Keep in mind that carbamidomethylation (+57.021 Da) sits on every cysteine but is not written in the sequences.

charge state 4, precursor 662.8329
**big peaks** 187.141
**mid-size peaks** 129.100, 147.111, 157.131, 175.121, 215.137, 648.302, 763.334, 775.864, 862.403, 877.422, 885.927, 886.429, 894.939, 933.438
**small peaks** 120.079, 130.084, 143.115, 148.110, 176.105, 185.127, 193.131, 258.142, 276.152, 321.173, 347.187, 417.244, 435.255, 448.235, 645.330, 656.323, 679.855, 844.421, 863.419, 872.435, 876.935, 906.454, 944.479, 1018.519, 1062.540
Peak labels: 147.111: y1 +K, 321.173: y3 +SS, 679.855: y12 2+, 844.421: y15 2+ +SNQ, 894.939: y16 2+ +T, 944.479: y17 2+ +V, 185.127: b2 +AL, 129.100: y1-H2O, 130.084: y1-NH3, 885.927: y16-H2O 2+, 886.429: y16-NH3 2+, 157.131: a2, 258.142: GTV internal, 120.079: F immonium
Proposed sequence: ALEDGQFVTSNQPIRGTVNYHSSK
Match confidence: 90%
Calculated monoisotopic mass: 2647.2990 Da
Precursor error: +1.3 ppm
Explained intensity: 39%
Cleavages seen: 7 of 23

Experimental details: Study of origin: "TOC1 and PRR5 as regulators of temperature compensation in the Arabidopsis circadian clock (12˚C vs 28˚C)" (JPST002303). The sample under study is from Arabidopsis thaliana. The study asks how the Arabidopsis circadian clock keeps a period near 24 h across ambient temperatures, focusing on the clock proteins TOC1 and PRR5 and their temperature-dependent degradation by the E3 ligase LKP2. These proteomics runs compare plants at 12 °C and 28 °C. Cleavage enzyme: trypsin. Run on Orbitrap Exploris 480, fragmented with HCD.